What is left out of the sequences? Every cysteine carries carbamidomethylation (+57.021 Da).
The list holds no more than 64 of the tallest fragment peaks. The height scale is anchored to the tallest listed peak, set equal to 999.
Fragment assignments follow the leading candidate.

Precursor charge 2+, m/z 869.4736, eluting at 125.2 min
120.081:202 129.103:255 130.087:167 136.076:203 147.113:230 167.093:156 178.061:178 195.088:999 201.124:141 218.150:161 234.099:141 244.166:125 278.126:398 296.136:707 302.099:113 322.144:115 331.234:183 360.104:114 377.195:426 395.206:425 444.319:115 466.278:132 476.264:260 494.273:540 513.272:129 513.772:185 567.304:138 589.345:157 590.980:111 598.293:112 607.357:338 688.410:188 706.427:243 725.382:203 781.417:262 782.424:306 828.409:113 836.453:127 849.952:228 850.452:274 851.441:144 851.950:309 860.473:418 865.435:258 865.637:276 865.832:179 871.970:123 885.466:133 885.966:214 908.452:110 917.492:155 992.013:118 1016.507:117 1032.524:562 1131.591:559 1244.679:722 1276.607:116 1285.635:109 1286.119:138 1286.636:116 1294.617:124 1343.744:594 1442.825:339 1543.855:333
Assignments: 195.088 b2+; 1244.679 y11+; 296.136 b3+; 1343.744 y12+; 1032.524 y9+; 1131.591 y10+; 494.273 b5+; 377.195 b4-H2O+; 395.206 b4+; 860.473 p-H2O++; 278.126 b3-H2O+; 1442.825 y13+; 607.357 b6+; 1543.855 y14+; 476.264 b5-H2O+; 129.103 y1-H2O+; 706.427 b7+; 147.113 y1+; 688.410 b7-H2O+; 331.234 y3+; 130.087 y1-NH3+; 218.150 y2+; 589.345 b6-H2O+; 167.093 a2+; 917.492 y8+; 201.124 y2-NH3+; 466.278 a5+; 444.319 y4+
Best candidate: GHTVVLVDQTEDILAK, firm, 99%
Mods: none | Formula: C76H128N20O26 | Monoisotopic mass: 1736.9309 Da | Error: +1.0 ppm | Share of listed intensity explained: 62% | Cleavages seen: 11 of 15 | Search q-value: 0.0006 | Protein match: Hydroxyacyl-coenzyme A dehydrogenase, mitochondrial (Hadh, Q61425) | Precursor neutral mass: 1736.933 Da

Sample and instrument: The analysed material came from Mus musculus. Recorded for this sample: material: primary hepatocytes; genotype: liver-specific Cluh knockout. Digestion enzyme: trypsin. Instrument: Q Exactive, HCD.